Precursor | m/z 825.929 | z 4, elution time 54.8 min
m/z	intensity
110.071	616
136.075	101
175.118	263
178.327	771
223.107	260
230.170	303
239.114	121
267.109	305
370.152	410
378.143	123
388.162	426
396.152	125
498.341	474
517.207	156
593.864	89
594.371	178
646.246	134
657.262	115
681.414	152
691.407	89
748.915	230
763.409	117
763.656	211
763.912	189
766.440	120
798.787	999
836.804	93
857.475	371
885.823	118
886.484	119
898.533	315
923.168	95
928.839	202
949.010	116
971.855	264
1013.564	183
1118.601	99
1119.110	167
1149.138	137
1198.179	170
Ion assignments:
175.12,y1
498.34,y4
898.53,y8
1013.56,y9
857.48,y13^2+
1149.14,y16^2+
766.44,y16^3+
798.79,y17^3+
836.80,y18^3+
885.82,y19^3+
928.84,y20^3+
971.86,y21^3+
763.41,y22^4+
388.16,b3
517.21,b4
646.25,b5
370.15,b3-H2O
223.11,a2
239.11,internal-HE-CO
267.11,internal-HE
378.14,internal-HEE-H2O
396.15,internal-HEE
681.41,internal-PPK[TMT6plex]E
110.07,immonium H
136.08,immonium Y
230.17,whole tag
763.66,y22^4+ iso1
763.91,y22^4+ iso2
Best hit: SYHEEFNPPK[TMT6plex]EPMK[TMT6plex]DDITGEPLIR
How sure: probable
Runners-up: none close
Formula: C142[13C]8H232N34[15N]2O45S | Calculated monoisotopic mass: 3299.6902 Da | Matched intensity: 77% | Bonds covered: 12 of 23 | Protein: Adenylate kinase 2, mitochondrial (AK2, P54819) | Position in protein: 151-174 | Taxon: Homo sapiens | Measured neutral mass: 3299.687 Da | Order not shown by the fragments: S1-Y2, P9-E11, P12-D15, I17-E20, P21-I23

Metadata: The sample originates from Homo sapiens. The sample: material: cultured cells. Proteolysis: trypsin. Fragment spectra were generated by HCD and measured on Orbitrap Fusion Lumos.